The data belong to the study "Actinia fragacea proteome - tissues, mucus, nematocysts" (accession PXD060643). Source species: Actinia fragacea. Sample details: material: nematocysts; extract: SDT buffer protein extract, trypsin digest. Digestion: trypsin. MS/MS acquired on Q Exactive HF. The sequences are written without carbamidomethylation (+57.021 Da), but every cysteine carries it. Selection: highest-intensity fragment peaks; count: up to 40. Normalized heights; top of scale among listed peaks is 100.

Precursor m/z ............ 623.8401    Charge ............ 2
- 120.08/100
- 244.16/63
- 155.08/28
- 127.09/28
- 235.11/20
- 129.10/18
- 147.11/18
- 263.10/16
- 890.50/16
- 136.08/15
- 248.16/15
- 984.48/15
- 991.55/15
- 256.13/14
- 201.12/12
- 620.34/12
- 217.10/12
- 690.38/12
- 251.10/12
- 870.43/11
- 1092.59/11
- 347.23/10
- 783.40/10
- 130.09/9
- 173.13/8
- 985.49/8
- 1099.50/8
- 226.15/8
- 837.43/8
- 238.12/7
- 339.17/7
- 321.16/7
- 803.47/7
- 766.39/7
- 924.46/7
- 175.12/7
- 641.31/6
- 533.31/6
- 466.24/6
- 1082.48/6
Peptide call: GPTTSLTMTIPK
How sure: 0.99
Close rivals: none close
Elemental formula: C54H95N13O18S
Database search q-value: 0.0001
Neutral mass: 1245.666 Da
Order taken from the database: G1-P2, T7-I10
Peak labels:
- 120.08/100 [unknown]
- 244.16/63 [y2]
- 155.08/28 [b2]
- 127.09/28 [a2]
- 235.11/20 [unknown]
- 129.10/18 [y1-H2O]
- 147.11/18 [y1]
- 263.10/16 [unknown]
- 890.50/16 [y8]
- 136.08/15 [unknown]
- 248.16/15 [unknown]
- 984.48/15 [unknown]
- 991.55/15 [y9]
- 256.13/14 [b3]
- 201.12/12 [internal-SL]
- 620.34/12 [unknown]
- 217.10/12 [unknown]
- 690.38/12 [y6]
- 251.10/12 [unknown]
- 870.43/11 [unknown]
- 1092.59/11 [y10]
- 347.23/10 [unknown]
- 783.40/10 [unknown]
- 130.09/9 [y1-NH3]
- 173.13/8 [internal-SL-CO]
- 985.49/8 [b10-H2O]
- 1099.50/8 [unknown]
- 226.15/8 [y2-H2O]
- 837.43/8 [unknown]
- 238.12/7 [b3-H2O]
- 339.17/7 [b4-H2O]
- 321.16/7 [unknown]
- 803.47/7 [y7]
- 766.39/7 [unknown]
- 924.46/7 [unknown]
- 175.12/7 [unknown]
- 641.31/6 [unknown]
- 533.31/6 [unknown]
- 466.24/6 [unknown]
- 1082.48/6 [unknown]
Likely co-fragmented peptide: FDNSYSWVTK/2 at m/z 623.79, with 248.16 is y2, 263.10 is b2, 347.23 is y3, 533.31 is y4, 620.34 is y5, 783.40 is y6, 870.43 is y7, 984.48 is y8, 1099.50 is y9